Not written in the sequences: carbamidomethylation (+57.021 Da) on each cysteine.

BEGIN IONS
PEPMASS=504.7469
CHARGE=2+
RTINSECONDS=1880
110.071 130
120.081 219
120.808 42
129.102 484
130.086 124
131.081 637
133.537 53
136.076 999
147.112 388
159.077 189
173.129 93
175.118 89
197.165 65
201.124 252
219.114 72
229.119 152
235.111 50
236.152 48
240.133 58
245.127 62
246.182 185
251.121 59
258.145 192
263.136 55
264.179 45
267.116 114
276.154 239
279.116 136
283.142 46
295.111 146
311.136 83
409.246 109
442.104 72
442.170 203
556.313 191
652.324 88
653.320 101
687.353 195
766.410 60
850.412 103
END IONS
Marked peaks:
m/z 147.112: y1 +K
m/z 246.182: y2 +V
m/z 409.246: y3 +Y
m/z 556.313: y4 +F
m/z 687.353: y5 +M
m/z 850.412: y6 +Y
m/z 159.077: b2 +SA
m/z 129.102: y1-H2O
m/z 130.086: y1-NH3
m/z 131.081: a2
m/z 251.121: internal MF-CO
m/z 267.116: internal YM-CO
m/z 279.116: internal MF
m/z 283.142: internal FY-CO
m/z 295.111: internal YM
m/z 311.136: internal FY
m/z 120.081: immonium F
m/z 136.076: immonium Y
Possible peptides: {"SAYMFYVK": 0.99}
Modified residues: none
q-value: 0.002
Observed mass: 1007.479 Da

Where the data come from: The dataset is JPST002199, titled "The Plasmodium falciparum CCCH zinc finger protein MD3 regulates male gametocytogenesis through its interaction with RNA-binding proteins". Conditions of this sample: organism: Plasmodium falciparum. Protease for the digest: trypsin. The peptide ions were fragmented by HCD.